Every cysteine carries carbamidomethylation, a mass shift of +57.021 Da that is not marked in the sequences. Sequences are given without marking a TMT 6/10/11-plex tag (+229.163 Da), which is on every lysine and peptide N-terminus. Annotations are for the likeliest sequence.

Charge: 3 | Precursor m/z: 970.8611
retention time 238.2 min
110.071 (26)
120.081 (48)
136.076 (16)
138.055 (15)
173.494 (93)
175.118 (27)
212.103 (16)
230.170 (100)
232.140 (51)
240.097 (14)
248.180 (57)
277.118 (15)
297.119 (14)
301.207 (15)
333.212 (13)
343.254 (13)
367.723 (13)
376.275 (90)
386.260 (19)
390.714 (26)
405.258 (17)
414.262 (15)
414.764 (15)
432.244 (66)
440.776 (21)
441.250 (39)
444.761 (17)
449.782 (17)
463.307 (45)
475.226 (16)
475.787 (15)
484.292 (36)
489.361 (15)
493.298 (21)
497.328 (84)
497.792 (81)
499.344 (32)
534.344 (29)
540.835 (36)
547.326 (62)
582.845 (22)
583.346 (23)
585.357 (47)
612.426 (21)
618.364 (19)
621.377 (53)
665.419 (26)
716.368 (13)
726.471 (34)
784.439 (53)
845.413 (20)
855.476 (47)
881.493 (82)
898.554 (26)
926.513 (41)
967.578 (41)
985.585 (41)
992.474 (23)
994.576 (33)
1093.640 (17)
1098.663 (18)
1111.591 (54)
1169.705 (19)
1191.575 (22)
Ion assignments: y1 +R (175.118), y2 +G (232.140), y4 +QD (475.226), y6 +QL (716.368), y7 +E (845.413), y8 +F (992.474), y10 +AQ (1191.575), b1 +A (301.207), b3 +PV (497.328), b5 +PA (665.419), b7 +SE (881.493), b8 +L (994.576), b9 +V (1093.640), F immonium (120.081), intact tag (230.170)
Possible sequences: {"APVPASELVAAGVLSQAQFEQLQDGR": "highly likely, 90%"}
PTMs: only the fixed ones | Elemental formula: C125[13C]4H209N34[15N]O41 | Share of listed intensity explained: 27% | Cleavages seen: 13 of 25 | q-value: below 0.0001 | Neutral mass: 2909.561 Da | Stretches of unproven order: P2-V3, P4-A5, S6-E7, A10-Q16, A17-Q18, Q21-L22, Q23-D24

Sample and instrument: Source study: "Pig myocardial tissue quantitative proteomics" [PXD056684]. Sample source (organism): Sus scrofa domesticus. Sample conditions: strain: Large White; material: myocardial tissue. Digestion of the proteins employed trypsin. Tandem mass spectra were obtained on Orbitrap Fusion by means of HCD fragmentation.